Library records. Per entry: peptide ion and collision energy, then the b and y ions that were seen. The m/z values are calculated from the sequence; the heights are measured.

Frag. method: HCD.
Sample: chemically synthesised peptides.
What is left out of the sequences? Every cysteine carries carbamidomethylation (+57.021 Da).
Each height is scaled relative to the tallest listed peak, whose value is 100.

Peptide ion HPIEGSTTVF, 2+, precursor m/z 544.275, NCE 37
(166.086 100) <y(1)>,
(235.119 33) <b(2)>,
(265.155 17) <y(2)>,
(348.203 9) <b(3)>,
(477.246 9) <b(4)>,
(534.267 19) <b(5)>,
(621.299 19) <b(6)>,
(722.347 10) <b(7)>,
(823.394 21) <b(8)>,
(922.463 4) <b(9)>

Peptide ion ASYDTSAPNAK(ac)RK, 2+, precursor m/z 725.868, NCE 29
(147.113 2) <y(1)>,
(159.076 4) <b(2)>,
(303.214 4) <y(2)>,
(437.167 11) <b(4)>,
(457.264 2) <y(8)++>,
(507.788 37) <y(9)++>,
(538.214 10) <b(5)>,
(565.302 19) <y(10)++>,
(646.833 35) <y(11)++>,
(658.399 4) <y(5)>,
(690.349 21) <y(12)++>,
(696.284 4) <b(7)>,
(755.452 100) <y(6)>,
(826.489 30) <y(7)>,
(913.521 38) <y(8)>,
(1014.569 28) <y(9)>,
(1129.596 24) <y(10)>

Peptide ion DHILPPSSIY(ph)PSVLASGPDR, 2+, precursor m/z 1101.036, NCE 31
(175.119 4) <y(1)>,
(253.093 47) <b(2)>,
(366.177 94) <b(3)>,
(387.199 1) <y(3)>,
(444.220 3) <y(4)>,
(479.261 38) <b(4)>,
(531.252 3) <y(5)>,
(576.314 2) <b(5)>,
(602.289 3) <y(6)>,
(715.373 3) <y(7)>,
(813.382 6) <y(15)++>,
(861.909 100) <y(16)++>,
(918.451 3) <y(17)++>,
(998.527 11) <y(10)>,
(1043.522 1) <y(19)++>,
(1241.556 6) <y(11)>,
(1354.640 2) <y(12)>,
(1441.672 4) <y(13)>,
(1528.704 10) <y(14)>,
(1625.757 9) <y(15)>,
(1722.810 19) <y(16)>,
(1835.894 1) <y(17)>

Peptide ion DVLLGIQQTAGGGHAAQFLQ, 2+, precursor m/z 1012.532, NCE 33
(147.076 41) <y(1)>,
(215.103 93) <b(2)>,
(260.160 25) <y(2)>,
(328.187 100) <b(3)>,
(407.229 6) <y(3)>,
(441.271 13) <b(4)>,
(498.292 58) <b(5)>,
(535.287 3) <y(4)>,
(611.376 12) <b(6)>,
(677.362 3) <y(6)>,
(739.435 3) <b(7)>,
(814.421 9) <y(7)>,
(867.493 2) <b(8)>,
(871.442 6) <y(8)>,
(928.464 7) <y(9)>,
(985.485 19) <y(10)>,
(1056.522 14) <y(11)>,
(1157.570 16) <y(12)>,
(1285.628 5) <y(13)>,
(1347.702 2) <b(14)>,
(1413.687 4) <y(14)>,
(1418.739 2) <b(15)>,
(1583.792 4) <y(16)>

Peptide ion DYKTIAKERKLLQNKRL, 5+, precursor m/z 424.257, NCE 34
(132.102 10) <y(1)>,
(254.624 2) <b(4)++>,
(265.674 3) <y(4)++>,
(274.157 1) <b(7)+++>,
(279.098 3) <b(2)>,
(288.203 13) <y(2)>,
(329.703 3) <y(5)++>,
(386.245 7) <y(6)++>,
(390.259 3) <y(9)+++>,
(407.193 6) <b(3)>,
(416.298 17) <y(3)>,
(433.274 16) <y(10)+++>,
(442.787 2) <y(7)++>,
(475.972 35) <y(11)+++>,
(499.651 100) <y(12)+++>,
(508.240 23) <b(4)>,
(530.341 29) <y(4)>,
(537.346 16) <y(13)+++>,
(571.028 32) <y(14)+++>,
(584.885 7) <y(9)++>,
(613.727 6) <y(15)+++>,
(621.324 3) <b(5)>,
(649.407 26) <y(10)++>,
(658.399 22) <y(5)>,
(713.454 14) <y(11)++>,
(748.973 43) <y(12)++>,
(771.484 7) <y(6)>,
(805.515 4) <y(13)++>,
(856.039 2) <y(14)++>,
(884.568 2) <y(7)>

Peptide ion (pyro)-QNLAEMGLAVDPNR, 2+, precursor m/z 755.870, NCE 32
(175.119 22) <y(1)>,
(226.082 3) <b(2)>,
(339.166 53) <b(3)>,
(386.215 100) <y(3)>,
(410.203 53) <b(4)>,
(501.242 29) <y(4)>,
(539.246 29) <b(5)>,
(600.310 18) <y(5)>,
(670.286 9) <b(6)>,
(671.347 35) <y(6)>,
(727.308 20) <b(7)>,
(784.431 9) <y(7)>,
(840.392 4) <b(8)>,
(841.453 39) <y(8)>,
(911.429 7) <b(9)>,
(972.493 24) <y(9)>,
(1101.536 11) <y(10)>,
(1172.573 3) <y(11)>